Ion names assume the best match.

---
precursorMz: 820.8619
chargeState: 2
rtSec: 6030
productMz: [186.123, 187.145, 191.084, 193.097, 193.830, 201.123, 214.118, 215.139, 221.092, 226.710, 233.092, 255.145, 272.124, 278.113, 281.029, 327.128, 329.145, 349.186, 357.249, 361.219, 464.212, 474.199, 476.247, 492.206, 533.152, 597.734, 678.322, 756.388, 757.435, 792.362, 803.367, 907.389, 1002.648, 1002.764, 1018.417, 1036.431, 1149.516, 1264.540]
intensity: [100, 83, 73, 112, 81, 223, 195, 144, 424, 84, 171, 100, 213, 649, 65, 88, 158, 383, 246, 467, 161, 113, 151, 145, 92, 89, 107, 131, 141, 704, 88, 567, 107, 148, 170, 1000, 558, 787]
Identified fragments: 361.219 is y3 +SVR, 476.247 is y4 +D, 678.322 is y5 +W[+15.9949], 792.362 is y6 +N, 907.389 is y7 +D, 1036.431 is y8 +E, 1149.516 is y9 +I, 1264.540 is y10 +D, 221.092 is b2 +YG, 278.113 is b3 +G, 492.206 is b5 +VD, 1018.417 is y8-H2O, 474.199 is b5-H2O, 193.097 is a2, 464.212 is a5, 214.118 is int GGV, 272.124 is int GVD, 329.145 is int GGVD
Putative peptide: YGGVDIEDNW[+15.9949]DSVR, 0.90
Modifications: oxidation on W10
Calculated monoisotopic mass: 1639.7114 Da
Error: -1.3 ppm
Share of listed intensity explained: 72%
Protein: Citrate lyase, subunit1 (CT1089, Q8KDG1)
Order taken from the database: Y1-G2, S12-R14

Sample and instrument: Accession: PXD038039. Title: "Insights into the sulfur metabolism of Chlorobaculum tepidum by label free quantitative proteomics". The sample under study is from Chlorobaculum tepidum TLS. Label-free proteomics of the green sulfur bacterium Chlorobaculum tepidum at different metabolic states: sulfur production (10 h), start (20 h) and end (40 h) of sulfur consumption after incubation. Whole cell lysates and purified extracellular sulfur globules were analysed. Sample details: material: whole cell lysate; time: 40 hours post incubation. The digesting enzyme was trypsin. Fragmentation method: HCD.